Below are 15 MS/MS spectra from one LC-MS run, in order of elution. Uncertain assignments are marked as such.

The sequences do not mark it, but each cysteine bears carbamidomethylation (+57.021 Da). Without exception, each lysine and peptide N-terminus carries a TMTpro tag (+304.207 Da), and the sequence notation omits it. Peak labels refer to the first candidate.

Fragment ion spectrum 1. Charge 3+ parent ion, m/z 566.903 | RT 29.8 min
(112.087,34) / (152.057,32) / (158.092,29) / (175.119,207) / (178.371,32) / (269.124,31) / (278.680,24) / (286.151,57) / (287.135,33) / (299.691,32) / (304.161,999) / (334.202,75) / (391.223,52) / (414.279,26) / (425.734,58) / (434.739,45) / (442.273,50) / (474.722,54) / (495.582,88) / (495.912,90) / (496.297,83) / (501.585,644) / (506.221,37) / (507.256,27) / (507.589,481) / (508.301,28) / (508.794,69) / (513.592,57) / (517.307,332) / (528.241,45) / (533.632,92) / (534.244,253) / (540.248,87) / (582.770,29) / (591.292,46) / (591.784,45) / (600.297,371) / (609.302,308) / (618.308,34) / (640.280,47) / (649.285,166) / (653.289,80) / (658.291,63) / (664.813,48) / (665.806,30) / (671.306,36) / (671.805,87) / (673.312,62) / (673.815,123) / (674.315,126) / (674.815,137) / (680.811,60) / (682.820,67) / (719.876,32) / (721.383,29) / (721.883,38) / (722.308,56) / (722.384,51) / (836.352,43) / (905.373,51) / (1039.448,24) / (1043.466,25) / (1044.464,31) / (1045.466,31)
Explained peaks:
ion	m/z
y(1) +R	175.119
y(2) +E	304.161
y(4) +SD	506.221
y(5) +F	653.289
b(1) +H	442.273
b(2)^2 +R	299.691
y(1)-NH3	158.092
y(2)-H2O	286.151
y(2)-NH3	287.135
y(6)-H3PO4	722.308
y(7)-H3PO4	836.352
b(3)-H3PO4^2	334.202
b(4)-H3PO4^2	391.223
b(5)-H3PO4^2	474.722
b(8)-H3PO4^2	649.285
a(1)	414.279
p-H3PO4^3	534.244
imm R-NH3	112.087
Best hit: HRS[+79.9663]NS[+79.9663]FSDER, probability 99%

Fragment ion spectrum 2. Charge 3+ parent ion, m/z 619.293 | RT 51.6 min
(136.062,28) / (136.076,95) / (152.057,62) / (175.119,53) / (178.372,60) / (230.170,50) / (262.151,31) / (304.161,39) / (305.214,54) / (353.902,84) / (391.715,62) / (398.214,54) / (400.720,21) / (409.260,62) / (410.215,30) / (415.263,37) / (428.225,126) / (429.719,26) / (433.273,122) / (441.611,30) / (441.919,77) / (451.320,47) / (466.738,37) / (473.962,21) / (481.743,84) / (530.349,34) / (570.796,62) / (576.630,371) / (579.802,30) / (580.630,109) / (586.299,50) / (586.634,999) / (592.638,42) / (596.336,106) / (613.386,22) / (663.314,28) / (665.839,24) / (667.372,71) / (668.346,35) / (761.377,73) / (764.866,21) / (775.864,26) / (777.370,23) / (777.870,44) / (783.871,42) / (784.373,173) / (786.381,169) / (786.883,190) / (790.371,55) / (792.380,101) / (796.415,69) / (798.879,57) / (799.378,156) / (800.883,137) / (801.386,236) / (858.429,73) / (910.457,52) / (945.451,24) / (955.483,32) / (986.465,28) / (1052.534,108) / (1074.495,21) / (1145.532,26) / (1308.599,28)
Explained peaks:
ion	m/z
y(1) +R	175.119
y(2) +S	262.151
b(1) +Q	433.273
b(2) +Y	596.336
b(3) +A	667.372
b(4) +E	796.415
b(5) +N	910.457
b(8)^2 +YTR	665.839
y(4)-H3PO4	428.225
y(8)-H3PO4^2	481.743
y(11)-H3PO4^2	663.314
p-H3PO4^3	586.634
imm Y	136.076
tag ion	305.214
Best hit: QYAENYTRPS[+79.9663]SR, probability 90%; alternatively QYAENYTRPSS[+79.9663]R, probability 10%

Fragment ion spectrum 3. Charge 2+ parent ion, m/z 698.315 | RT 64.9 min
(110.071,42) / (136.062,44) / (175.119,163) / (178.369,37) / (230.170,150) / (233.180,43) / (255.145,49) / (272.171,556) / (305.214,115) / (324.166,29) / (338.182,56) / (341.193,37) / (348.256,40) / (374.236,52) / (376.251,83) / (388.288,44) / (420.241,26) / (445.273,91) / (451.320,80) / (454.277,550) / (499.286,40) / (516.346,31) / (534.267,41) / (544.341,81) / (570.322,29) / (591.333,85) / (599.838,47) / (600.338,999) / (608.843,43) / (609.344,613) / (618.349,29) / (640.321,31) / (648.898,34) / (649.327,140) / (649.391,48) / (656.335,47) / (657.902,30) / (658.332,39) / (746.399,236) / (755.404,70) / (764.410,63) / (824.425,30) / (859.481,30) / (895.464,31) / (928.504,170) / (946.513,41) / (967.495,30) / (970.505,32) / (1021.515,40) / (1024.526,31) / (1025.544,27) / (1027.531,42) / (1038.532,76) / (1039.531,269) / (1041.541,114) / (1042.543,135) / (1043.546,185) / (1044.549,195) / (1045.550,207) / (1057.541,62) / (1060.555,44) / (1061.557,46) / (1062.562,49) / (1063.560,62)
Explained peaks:
ion	m/z
y(1) +R	175.119
y(2) +P	272.171
b(1) +A	376.251
y(2)-NH3	255.145
y(3)-H3PO4	341.193
y(4)-H3PO4	454.277
y(6)-H3PO4	656.335
y(7)-H3PO4	755.404
b(2)-H3PO4	445.273
b(3)-H3PO4	544.341
b(5)-H3PO4	746.399
b(6)-H3PO4	859.481
a(1)	348.256
p-H3PO4^2	649.327
tag ion	305.214
Best hit: AS[+79.9663]VSDLS[+79.9663]PR, probability 99%

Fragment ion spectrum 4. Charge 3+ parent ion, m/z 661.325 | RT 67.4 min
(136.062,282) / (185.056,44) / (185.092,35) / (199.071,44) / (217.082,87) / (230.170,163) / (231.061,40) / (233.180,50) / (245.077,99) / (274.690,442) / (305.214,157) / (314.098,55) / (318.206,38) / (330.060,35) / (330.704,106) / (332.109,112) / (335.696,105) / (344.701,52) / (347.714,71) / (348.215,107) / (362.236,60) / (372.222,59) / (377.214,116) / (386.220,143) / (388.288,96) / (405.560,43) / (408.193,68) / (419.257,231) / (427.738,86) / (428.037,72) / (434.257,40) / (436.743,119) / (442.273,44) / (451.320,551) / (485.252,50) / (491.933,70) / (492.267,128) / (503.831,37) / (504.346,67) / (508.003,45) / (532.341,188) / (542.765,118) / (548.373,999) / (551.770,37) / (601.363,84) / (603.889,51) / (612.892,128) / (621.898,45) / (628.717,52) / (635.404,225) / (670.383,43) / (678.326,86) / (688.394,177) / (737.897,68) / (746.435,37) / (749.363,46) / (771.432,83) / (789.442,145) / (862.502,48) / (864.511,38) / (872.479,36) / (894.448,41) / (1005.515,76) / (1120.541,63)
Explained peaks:
ion	m/z
y(1) +K	451.320
y(2) +P	548.373
y(2)^2	274.690
y(3) +S	635.404
y(3)^2	318.206
b(1) +N	419.257
b(2) +L	532.341
y(4)-H2O	746.435
b(3)-H3PO4	601.363
b(4)-H3PO4	688.394
b(5)-H3PO4	789.442
b(7)-H3PO4	1005.515
b(8)-H3PO4	1120.541
a(2)	504.346
int. SP	185.092
int. TD-H2O	199.071
int. TD	217.082
int. DD	231.061
int. DE	245.077
int. TDD-H2O	314.098
int. TDD	332.109
tag ion	305.214
Best hit: NLS[+79.9663]STTDDESPK, probability 70%; alternatively NLSS[+79.9663]TTDDESPK, probability 30%

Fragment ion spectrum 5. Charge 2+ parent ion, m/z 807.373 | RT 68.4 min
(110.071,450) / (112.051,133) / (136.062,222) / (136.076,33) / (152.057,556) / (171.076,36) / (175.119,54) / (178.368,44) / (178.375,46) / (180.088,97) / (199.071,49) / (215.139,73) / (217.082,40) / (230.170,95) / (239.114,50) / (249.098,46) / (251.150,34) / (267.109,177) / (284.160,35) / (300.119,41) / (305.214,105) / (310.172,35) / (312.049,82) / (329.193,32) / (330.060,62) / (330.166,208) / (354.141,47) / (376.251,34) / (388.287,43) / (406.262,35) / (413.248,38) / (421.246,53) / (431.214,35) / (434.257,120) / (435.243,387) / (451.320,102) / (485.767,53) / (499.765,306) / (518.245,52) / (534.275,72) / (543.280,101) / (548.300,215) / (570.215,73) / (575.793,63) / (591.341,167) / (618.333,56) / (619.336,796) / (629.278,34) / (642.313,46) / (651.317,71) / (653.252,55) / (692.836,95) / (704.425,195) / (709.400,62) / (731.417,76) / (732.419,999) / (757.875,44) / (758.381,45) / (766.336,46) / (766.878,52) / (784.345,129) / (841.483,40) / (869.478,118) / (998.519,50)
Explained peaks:
ion	m/z
b(1) +E	434.257
b(2) +N	548.300
b(3) +A	619.336
b(4) +I	732.419
b(5) +H	869.478
b(5)^2	435.243
b(6) +E	998.519
b(6)^2	499.765
b(7)^2 +S	543.280
b(9)^2 +TD	651.317
y(2)-H3PO4	215.139
y(3)-H3PO4	330.166
y(4)-H3PO4	431.214
y(5)-H3PO4	518.245
y(7)-H3PO4	784.345
b(7)-H2O^2	534.275
b(9)-H2O^2	642.313
b(10)-H3PO4^2	692.836
a(1)	406.262
a(3)	591.341
a(4)	704.425
a(5)	841.483
p-H3PO4^2	758.381
int. ES-H2O	199.071
int. ES	217.082
int. HE-CO	239.114
int. HE-H2O	249.098
int. IH	251.150
int. HE	267.109
int. HES	354.141
imm H	110.071
tag ion	305.214
Best hit: ENAIHESTDT[+79.9663]L, probability 40%; alternatively ENAIHES[+79.9663]TDTL, probability 30%; alternatively ENAIHEST[+79.9663]DTL, probability 25%

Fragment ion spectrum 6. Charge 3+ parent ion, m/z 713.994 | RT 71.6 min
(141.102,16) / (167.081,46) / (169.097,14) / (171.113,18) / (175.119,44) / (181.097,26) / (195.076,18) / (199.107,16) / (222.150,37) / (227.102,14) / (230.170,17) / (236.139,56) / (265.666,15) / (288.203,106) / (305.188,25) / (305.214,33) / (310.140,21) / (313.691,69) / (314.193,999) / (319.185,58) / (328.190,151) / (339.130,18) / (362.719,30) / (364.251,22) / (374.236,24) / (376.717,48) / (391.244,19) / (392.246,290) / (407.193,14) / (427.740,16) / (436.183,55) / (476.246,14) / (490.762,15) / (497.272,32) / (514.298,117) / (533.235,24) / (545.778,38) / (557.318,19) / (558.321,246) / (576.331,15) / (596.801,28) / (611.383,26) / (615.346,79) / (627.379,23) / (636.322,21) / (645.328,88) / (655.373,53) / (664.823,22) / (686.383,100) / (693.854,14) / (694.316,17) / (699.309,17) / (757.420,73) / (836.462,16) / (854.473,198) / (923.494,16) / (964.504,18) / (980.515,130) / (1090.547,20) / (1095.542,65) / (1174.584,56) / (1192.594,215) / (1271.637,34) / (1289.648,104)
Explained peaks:
ion	m/z
y(1) +R	175.119
y(2) +I	288.203
y(4) +PE	514.298
y(5) +T	615.346
y(6) +A	686.383
y(7) +A	757.420
y(8) +P	854.473
y(8)^2	427.740
y(13)^2	694.316
b(1) +S	392.246
y(4)-NH3	497.272
y(8)-H2O	836.462
y(9)-H3PO4	923.494
y(10)-H3PO4	980.515
y(10)-H3PO4^2	490.762
y(11)-H3PO4	1095.542
y(12)-H3PO4	1192.594
y(12)-H3PO4^2	596.801
y(13)-H3PO4	1289.648
y(13)-H3PO4^2	645.328
y(14)-H3PO4^2	693.854
b(3)-H3PO4	558.321
b(4)-H3PO4	655.373
b(7)-H3PO4	964.504
a(1)	364.251
int. PA-CO	141.102
int. PA	169.097
int. TP-CO	171.113
int. TP-H2O	181.097
int. TP	199.107
int. PE	227.102
int. PPD	310.140
int. PPPD	407.193
tag ion	305.214
Best hit: SPS[+79.9663]PPPDGS[+79.9663]PAATPEIR, probability 98%

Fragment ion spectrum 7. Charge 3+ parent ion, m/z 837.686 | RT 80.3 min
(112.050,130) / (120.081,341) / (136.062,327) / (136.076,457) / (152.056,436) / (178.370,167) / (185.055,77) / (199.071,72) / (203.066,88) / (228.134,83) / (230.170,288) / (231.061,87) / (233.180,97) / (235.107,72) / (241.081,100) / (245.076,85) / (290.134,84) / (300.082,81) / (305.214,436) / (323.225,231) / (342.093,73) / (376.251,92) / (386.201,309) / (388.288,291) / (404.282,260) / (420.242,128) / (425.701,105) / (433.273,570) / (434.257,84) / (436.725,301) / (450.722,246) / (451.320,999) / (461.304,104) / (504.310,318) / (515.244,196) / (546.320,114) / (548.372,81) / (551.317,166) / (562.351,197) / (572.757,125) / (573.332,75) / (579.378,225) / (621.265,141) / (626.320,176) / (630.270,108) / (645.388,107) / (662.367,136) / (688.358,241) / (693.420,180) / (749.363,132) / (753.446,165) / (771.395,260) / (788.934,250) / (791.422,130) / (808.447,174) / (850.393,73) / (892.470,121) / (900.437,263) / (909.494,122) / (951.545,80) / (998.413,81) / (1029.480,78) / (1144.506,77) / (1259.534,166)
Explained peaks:
ion	m/z
y(1) +K	451.320
y(2) +Q	579.378
y(3) +N	693.420
y(4) +D	808.447
y(5) +T	909.494
b(1) +Q	433.273
b(2) +A	504.310
y(2)-NH3	562.351
y(4)-NH3	791.422
y(5)-NH3	892.470
b(3)-H3PO4	573.332
b(4)-H3PO4	688.358
b(6)-H3PO4	998.413
imm F	120.081
tag ion	305.214
Best hit: QAS[+79.9663]DT[+79.9663]EEDDFTDNQK, probability 99%

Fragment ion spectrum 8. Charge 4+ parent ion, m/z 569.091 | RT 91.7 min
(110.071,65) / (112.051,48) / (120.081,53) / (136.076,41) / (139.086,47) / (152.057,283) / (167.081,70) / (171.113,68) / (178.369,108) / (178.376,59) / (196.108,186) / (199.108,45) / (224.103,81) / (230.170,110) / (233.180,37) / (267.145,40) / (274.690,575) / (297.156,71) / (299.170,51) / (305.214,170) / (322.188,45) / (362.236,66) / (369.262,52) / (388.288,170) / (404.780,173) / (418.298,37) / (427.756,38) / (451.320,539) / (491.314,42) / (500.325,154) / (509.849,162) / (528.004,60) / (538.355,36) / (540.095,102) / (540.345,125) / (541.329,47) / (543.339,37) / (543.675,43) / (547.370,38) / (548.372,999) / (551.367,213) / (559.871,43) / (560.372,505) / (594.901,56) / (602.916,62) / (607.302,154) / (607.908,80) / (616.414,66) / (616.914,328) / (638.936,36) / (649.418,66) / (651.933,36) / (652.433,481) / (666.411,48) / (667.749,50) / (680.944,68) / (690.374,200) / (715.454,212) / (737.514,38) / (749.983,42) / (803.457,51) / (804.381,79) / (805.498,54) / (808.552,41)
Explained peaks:
ion	m/z
y(1) +K	451.320
y(2) +P	548.372
y(2)^2	274.690
y(3) +T	649.418
b(1) +K	737.514
b(1)^2	369.262
b(2) +A	808.552
b(2)^2	404.780
b(4)^2 +PL	509.849
b(5)^2 +T	560.372
b(6)^2 +L	616.914
b(7)^2 +A	652.433
b(8)^2 +G	680.944
b(5)-H2O^2	551.367
b(6)-H2O^2	607.908
b(9)-H3PO4^2	715.454
int. PT-CO	171.113
int. PT	199.108
tag ion	305.214
Best hit: KAPLTLAGS[+79.9663]PTPK, probability 98%

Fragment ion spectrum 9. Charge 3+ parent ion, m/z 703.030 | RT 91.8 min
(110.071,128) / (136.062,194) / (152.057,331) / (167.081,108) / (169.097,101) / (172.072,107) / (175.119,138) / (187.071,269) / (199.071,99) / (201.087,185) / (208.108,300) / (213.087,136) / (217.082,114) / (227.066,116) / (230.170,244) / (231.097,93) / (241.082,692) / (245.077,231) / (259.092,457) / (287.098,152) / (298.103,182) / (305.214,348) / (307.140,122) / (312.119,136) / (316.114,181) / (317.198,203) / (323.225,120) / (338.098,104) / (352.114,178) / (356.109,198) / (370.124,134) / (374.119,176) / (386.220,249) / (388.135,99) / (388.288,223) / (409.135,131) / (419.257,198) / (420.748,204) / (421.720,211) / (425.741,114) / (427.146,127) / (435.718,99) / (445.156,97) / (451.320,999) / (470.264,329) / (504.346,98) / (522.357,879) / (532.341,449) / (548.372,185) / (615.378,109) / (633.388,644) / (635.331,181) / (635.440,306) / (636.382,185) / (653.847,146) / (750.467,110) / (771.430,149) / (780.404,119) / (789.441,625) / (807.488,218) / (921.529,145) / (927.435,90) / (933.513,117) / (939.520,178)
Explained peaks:
ion	m/z
y(1) +K	451.320
y(2) +A	522.357
y(3) +L	635.440
y(4) +D	750.467
y(5) +G	807.488
y(6) +N	921.529
b(1) +N	419.257
b(2) +L	532.341
b(3) +T	633.388
b(3)-H2O	615.378
b(5)-H3PO4	789.441
a(2)	504.346
int. NGD	287.098
tag ion	305.214
Best hit: NLTSS[+79.9663]PAMNGDLAK, probability 85%; alternatively NLTS[+79.9663]SPAMNGDLAK, probability 15%

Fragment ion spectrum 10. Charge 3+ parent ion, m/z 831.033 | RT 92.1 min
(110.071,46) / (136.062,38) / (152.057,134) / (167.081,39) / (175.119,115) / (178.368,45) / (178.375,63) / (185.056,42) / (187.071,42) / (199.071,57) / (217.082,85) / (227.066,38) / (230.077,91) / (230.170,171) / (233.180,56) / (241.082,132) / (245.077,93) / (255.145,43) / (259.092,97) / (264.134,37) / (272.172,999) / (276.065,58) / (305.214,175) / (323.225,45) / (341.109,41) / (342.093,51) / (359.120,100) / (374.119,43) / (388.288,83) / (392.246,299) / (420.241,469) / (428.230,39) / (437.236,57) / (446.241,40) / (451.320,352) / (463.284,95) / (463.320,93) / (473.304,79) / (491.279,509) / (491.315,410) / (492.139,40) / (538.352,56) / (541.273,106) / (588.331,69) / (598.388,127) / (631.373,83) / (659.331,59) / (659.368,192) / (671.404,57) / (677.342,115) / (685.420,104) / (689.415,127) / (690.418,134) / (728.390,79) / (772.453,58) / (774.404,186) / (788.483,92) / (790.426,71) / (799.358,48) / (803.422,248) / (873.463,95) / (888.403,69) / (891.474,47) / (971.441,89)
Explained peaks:
ion	m/z
y(1) +R	175.119
y(2) +P	272.172
y(5) +PGD	541.273
y(7) +EE	799.358
b(1) +S	392.246
b(5)	888.403
y(2)-NH3	255.145
b(4)-H3PO4	677.342
b(5)-H3PO4	790.426
b(6)-H3PO4	891.474
b(6)-H2O	971.441
int. SECD	492.139
tag ion	305.214
Best hit: SSS[+79.9663]EITLSECDVEEPGDPR, probability 55%; alternatively SS[+79.9663]SEITLSECDVEEPGDPR, probability 30%

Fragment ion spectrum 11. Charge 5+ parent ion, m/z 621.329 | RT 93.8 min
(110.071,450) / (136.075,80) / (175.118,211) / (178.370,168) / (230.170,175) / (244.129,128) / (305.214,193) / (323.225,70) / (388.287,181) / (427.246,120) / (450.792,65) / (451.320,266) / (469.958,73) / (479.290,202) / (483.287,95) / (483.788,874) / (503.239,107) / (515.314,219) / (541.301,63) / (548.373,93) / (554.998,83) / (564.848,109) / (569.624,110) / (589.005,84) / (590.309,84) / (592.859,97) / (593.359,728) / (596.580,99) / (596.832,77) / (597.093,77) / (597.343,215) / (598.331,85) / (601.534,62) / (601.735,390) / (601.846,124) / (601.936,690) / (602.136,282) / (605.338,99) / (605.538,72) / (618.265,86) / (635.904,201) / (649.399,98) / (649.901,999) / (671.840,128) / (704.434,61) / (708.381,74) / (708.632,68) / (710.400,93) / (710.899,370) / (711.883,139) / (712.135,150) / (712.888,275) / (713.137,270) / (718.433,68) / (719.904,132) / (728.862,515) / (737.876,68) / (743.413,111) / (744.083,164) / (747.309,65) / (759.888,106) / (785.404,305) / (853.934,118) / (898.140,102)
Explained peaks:
ion	m/z
y(1) +R	175.118
b(2)^2 +YK	450.792
b(3)^2 +E	515.314
b(4)^2 +V	564.848
b(5)^2 +G	593.359
b(6)^2 +I	649.901
b(7)^2 +H	718.433
b(7)^3	479.290
b(9)^3 +LN	554.998
y(4)-H3PO4	503.239
y(5)-H3PO4	618.265
y(6)-H3PO4	747.309
y(7)-H3PO4^2	590.309
y(8)-H3PO4^2	671.840
y(9)-H3PO4^2	728.862
y(10)-H3PO4^2	785.404
y(11)-H3PO4^2	853.934
p-H3PO4^5	601.735
imm H	110.071
imm Y	136.075
tag ion	305.214
p-H3PO4^5 isotope	601.936
p-H3PO4^5 2nd isotope	602.136
Best hit: YKEVGIHLNYKEDS[+79.9663]CVR, probability 99%

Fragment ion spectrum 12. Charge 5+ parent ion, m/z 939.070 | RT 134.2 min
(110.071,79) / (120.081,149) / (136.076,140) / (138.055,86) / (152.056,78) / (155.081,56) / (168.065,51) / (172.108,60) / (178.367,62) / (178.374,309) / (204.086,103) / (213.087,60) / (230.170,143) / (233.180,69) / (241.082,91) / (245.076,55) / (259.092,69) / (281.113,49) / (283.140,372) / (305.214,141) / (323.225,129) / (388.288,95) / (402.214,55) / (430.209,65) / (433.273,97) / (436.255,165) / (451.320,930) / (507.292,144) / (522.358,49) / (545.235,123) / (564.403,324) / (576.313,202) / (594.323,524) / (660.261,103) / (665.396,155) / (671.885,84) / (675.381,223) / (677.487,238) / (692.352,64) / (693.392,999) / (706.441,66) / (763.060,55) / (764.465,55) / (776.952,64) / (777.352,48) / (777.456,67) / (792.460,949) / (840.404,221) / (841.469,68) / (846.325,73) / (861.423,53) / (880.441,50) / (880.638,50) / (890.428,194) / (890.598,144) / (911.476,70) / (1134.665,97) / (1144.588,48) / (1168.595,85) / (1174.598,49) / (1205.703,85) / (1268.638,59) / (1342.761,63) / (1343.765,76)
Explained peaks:
ion	m/z
y(1) +K	451.320
y(2) +L	564.403
y(3) +L	677.487
y(6) +GGV	890.598
y(8) +ED	1134.665
y(9) +A	1205.703
y(10) +H	1342.761
y(10)^2	671.885
y(12)^2 +PI	776.952
b(1) +M	436.255
b(2) +A	507.292
b(3) +S	594.323
b(4) +V	693.392
b(5) +V	792.460
b(3)-H2O	576.313
b(4)-H2O	675.381
a(4)	665.396
a(5)	764.465
int. PG	155.081
int. ED	245.076
int. PGQ	283.140
int. PGQF	430.209
int. PGQFD	545.235
int. PGQFDD	660.261
imm H	110.071
imm F	120.081
tag ion	305.214
y(12)^2 isotope	777.456
y(10) isotope	1343.765
Best hit: MASVVPGQFDDADS[+79.9663]SDSENKELQPIHAEDGGVLLK, probability 30%; alternatively MASVVPGQFDDADSS[+79.9663]DSENKELQPIHAEDGGVLLK, probability 30%; alternatively MASVVPGQFDDADSSDS[+79.9663]ENKELQPIHAEDGGVLLK, probability 30%

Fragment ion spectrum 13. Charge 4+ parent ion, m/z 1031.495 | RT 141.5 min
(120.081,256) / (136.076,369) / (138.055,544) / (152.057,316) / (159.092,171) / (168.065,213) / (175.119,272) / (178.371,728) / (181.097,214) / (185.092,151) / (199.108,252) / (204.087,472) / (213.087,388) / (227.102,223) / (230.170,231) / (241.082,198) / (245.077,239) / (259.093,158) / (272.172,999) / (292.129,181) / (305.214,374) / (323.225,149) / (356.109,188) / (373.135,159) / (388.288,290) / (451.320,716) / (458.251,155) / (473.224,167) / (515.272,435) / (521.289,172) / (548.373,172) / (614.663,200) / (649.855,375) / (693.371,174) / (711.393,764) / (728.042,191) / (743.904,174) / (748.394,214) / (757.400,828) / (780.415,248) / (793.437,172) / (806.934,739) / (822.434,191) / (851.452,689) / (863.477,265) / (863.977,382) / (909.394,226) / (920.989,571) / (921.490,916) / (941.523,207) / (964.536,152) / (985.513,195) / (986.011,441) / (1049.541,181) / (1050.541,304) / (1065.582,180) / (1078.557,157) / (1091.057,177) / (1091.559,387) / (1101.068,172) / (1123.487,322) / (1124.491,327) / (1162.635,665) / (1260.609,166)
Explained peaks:
ion	m/z
y(1) +R	175.119
y(2) +P	272.172
y(3) +W	458.251
y(4) +G	515.272
y(6) +PV	711.393
y(11)	1260.609
b(2) +TD	521.289
b(8)^2	649.855
b(9)^2 +S	693.371
b(10)^2 +Q	757.400
b(11)^2 +V	806.934
b(12)^2 +L	863.477
b(13)^2 +D	920.989
b(14)^2 +E	985.513
b(15)^2 +Q	1049.541
y(7)-H3PO4	780.415
y(8)-H3PO4	851.452
y(9)-H3PO4	964.536
y(10)-H3PO4	1065.582
y(11)-H3PO4	1162.635
b(10)-H2O^2	748.394
b(16)-H2O^2	1091.057
b(16)-NH3^2	1091.559
int. PT-H2O	181.097
int. PT	199.108
int. EP	227.102
int. DE	245.077
int. YQ	292.129
int. DEQ	373.135
imm Y	136.076
imm W	159.092
tag ion	305.214
b(12)^2 isotope	863.977
b(13)^2 isotope	921.490
b(14)^2 isotope	986.011
Best hit: TDRLEHLESQVLDEQTYQEDEPTIAS[+79.9663]PVGWPR, probability 99%

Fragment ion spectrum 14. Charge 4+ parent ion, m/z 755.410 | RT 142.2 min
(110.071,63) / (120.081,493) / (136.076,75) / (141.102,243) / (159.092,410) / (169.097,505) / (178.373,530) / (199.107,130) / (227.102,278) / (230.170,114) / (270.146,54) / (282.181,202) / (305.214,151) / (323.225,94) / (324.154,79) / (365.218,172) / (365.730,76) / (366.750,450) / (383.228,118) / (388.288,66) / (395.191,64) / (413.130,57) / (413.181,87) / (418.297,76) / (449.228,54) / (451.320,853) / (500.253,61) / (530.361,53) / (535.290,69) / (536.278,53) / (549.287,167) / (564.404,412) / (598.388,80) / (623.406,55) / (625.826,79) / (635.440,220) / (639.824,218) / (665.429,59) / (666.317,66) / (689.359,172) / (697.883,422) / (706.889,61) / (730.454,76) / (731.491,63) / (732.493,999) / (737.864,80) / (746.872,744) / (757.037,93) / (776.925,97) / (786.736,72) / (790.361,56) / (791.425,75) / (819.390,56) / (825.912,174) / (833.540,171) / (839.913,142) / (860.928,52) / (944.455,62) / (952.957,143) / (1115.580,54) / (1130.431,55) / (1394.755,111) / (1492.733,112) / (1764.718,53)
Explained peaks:
ion	m/z
y(1) +K	451.320
y(2) +I	564.404
y(3) +A	635.440
y(4) +P	732.493
y(4)^2	366.750
y(5) +T	833.540
b(7)	1115.580
b(8)^2 +Y	639.824
b(9)^2 +V	689.359
b(10) +D	1492.733
b(10)^2	746.872
b(11)^2 +W	839.913
b(13)^2 +PE	952.957
b(4)-H3PO4	730.454
b(4)-H3PO4^2	365.730
b(5)-H2O^2	449.228
b(7)-H2O^2	549.287
b(10)-H3PO4	1394.755
b(10)-H3PO4^2	697.883
b(10)-H2O^2	737.864
int. PA-CO	141.102
int. PA	169.097
int. TP	199.107
int. PE	227.102
int. TPA	270.146
int. PAL	282.181
int. PEP	324.154
int. PALT	383.228
int. PEPA	395.191
int. WPE	413.181
imm Y	136.076
imm W	159.092
tag ion	305.214
Best hit: RSS[+79.9663]ISTVYVDWPEPALTPAIK, probability 50%; alternatively RS[+79.9663]SISTVYVDWPEPALTPAIK, probability 30%; alternatively RSSIS[+79.9663]TVYVDWPEPALTPAIK, probability 10%

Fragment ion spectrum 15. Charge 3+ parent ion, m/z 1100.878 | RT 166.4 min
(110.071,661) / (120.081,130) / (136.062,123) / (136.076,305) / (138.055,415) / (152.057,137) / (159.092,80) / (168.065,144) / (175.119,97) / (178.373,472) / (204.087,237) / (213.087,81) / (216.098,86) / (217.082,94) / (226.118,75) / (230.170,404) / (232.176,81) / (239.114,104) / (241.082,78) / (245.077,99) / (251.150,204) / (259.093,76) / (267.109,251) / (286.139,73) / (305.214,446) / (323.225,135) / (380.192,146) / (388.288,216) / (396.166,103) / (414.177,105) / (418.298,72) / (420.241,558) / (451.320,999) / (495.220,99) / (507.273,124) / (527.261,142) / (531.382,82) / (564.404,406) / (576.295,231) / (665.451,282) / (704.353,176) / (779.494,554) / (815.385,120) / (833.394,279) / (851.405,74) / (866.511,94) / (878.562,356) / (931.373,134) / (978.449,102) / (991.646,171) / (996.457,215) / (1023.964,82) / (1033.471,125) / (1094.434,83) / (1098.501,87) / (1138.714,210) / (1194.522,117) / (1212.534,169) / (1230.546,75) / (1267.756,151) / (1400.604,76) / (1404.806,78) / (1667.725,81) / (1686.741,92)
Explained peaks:
ion	m/z
y(1) +K	451.320
y(2) +L	564.404
y(3) +T	665.451
y(4) +N	779.494
y(5) +V	878.562
y(6) +L	991.646
y(7) +F	1138.714
y(8) +E	1267.756
y(9) +H	1404.806
b(1) +D	420.241
b(2) +S	507.273
b(5) +S[+79.9663]QE	931.373
b(6) +Y	1094.434
b(3)-H3PO4	576.295
b(4)-H3PO4	704.353
b(5)-H3PO4	833.394
b(6)-H3PO4	996.457
b(8)-H3PO4	1212.534
b(10)-H3PO4	1400.604
int. NT	216.098
int. TD	217.082
int. HE-CO	239.114
int. LH	251.150
int. HE	267.109
int. GID	286.139
int. LHE	380.192
int. HEF-H2O	396.166
int. HEF	414.177
int. DLHE	495.220
int. LHEF	527.261
imm H	110.071
imm F	120.081
imm Y	136.076
tag ion	305.214
Best hit: DSS[+79.9663]QEYTDSTGIDLHEFLVNTLK, probability 98%

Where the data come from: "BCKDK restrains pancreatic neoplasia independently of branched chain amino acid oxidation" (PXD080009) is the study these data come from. Biological source: Mus musculus. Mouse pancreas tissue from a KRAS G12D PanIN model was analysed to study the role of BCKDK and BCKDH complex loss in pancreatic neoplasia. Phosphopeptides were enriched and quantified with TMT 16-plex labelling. Pancreas ground under liquid nitrogen, lysed with SDC, S-trap tryptic digestion, TMTpro 16-plex labelling, Fe-NTA phosphopeptide enrichment, nanoLC Orbitrap Fusion Lumos with FAIMS, DDA hrMS2. Sample details: material: pancreas tissue; extract: phosphopeptide enrichment (Fe-NTA). The digesting enzyme was trypsin. Precursors were fragmented using HCD; instrument: Orbitrap Fusion Lumos.